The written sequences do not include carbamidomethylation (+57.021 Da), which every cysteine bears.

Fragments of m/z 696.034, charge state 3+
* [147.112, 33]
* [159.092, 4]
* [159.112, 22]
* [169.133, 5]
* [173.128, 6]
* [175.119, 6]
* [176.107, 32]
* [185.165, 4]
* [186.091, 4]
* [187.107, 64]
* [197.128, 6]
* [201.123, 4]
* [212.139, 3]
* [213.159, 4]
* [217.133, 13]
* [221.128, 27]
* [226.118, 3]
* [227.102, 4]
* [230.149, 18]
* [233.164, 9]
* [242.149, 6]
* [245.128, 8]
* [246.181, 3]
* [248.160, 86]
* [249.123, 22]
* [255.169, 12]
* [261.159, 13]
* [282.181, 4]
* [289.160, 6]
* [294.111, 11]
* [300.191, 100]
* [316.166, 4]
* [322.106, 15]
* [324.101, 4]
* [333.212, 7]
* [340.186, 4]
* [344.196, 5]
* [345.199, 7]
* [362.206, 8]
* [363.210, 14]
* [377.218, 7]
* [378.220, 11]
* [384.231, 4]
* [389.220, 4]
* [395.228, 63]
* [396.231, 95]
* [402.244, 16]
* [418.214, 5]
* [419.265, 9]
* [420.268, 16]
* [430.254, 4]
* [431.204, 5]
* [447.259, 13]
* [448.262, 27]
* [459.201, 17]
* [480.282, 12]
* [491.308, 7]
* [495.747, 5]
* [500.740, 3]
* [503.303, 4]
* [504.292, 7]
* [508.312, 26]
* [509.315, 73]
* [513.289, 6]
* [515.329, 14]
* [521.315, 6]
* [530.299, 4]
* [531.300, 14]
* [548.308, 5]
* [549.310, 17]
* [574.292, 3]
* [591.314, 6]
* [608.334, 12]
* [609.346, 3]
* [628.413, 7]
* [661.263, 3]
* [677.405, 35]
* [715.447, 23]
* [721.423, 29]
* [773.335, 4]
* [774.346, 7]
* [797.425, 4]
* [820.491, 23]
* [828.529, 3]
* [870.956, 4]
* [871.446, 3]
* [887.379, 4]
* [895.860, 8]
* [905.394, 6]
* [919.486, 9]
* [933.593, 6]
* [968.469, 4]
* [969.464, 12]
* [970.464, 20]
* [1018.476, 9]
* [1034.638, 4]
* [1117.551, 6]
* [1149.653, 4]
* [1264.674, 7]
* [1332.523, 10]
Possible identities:
#1 FTPFSNKDDTLVIQFSVK [confident]
Mods: none
Calculated monoisotopic mass: 2085.0783 Da
Intensity explained: 14%
Cleavages seen: 12 of 17
Measured neutral mass: 2085.080 Da
Stretches of unproven order: F1-T2, S5-K7, D9-L11
Ions assigned: 147.112 (y1); 221.128 (a2); 246.181 (y2); 249.123 (b2); 333.212 (y3); 480.282 (y4); 591.314 (y5-NH3); 608.334 (y5); 721.423 (y6); 797.425 (y14++); 820.491 (y7); 870.956 (y15++); 919.486 (y16++); 1149.653 (y10); 1264.674 (y11)

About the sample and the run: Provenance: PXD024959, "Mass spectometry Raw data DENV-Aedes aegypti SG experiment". Species in the dataset: Aedes aegypti and Dengue virus. DENV2 virions grown in C6/36 cells, sucrose-gradient purified, incubated 1 h at 30 °C with or without salivary gland extract, re-purified, heat inactivated, precipitated, trypsin digested; LC-MS/MS on Orbitrap; Mascot/Scaffold search. Digestion enzyme: trypsin.